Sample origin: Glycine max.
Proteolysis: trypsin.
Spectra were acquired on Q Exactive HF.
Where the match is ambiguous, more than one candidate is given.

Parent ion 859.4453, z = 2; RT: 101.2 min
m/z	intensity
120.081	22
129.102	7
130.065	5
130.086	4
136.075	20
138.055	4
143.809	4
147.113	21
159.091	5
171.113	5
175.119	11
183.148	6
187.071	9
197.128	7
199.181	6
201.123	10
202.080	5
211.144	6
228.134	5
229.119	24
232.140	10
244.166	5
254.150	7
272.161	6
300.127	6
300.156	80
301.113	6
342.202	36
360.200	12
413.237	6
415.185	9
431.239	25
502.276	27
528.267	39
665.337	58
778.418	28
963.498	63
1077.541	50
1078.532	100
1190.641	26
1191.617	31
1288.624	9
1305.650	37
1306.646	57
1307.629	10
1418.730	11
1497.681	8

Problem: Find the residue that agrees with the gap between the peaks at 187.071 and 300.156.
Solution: A residue mass of 113.084, that of leucine or isoleucine (L/I), matches the observed gap of 113.085.

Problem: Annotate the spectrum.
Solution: [(175.119, "y1"), (232.140, "y2"), (360.200, "y3"), (431.239, "y4"), (502.276, "y5"), (665.337, "y6"), (778.418, "y7"), (963.498, "y9"), (1077.541, "y10"), (1190.641, "y11"), (1305.650, "y12"), (1418.730, "y13"), (187.071, "b2"), (300.156, "b3"), (413.237, "b4"), (528.267, "b5"), (1288.624, "y12-NH3"), (272.161, "a3"), (201.123, "int DL-CO"), (228.134, "int IN"), (229.119, "int DL"), (300.127, "int NGQ"), (342.202, "int DLL"), (136.075, "imm(Y)"), (1306.646, "y12 13C")]

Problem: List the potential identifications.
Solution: ADLLDINGQIYAAQGR - high, 99%

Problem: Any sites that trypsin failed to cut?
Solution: No missed sites.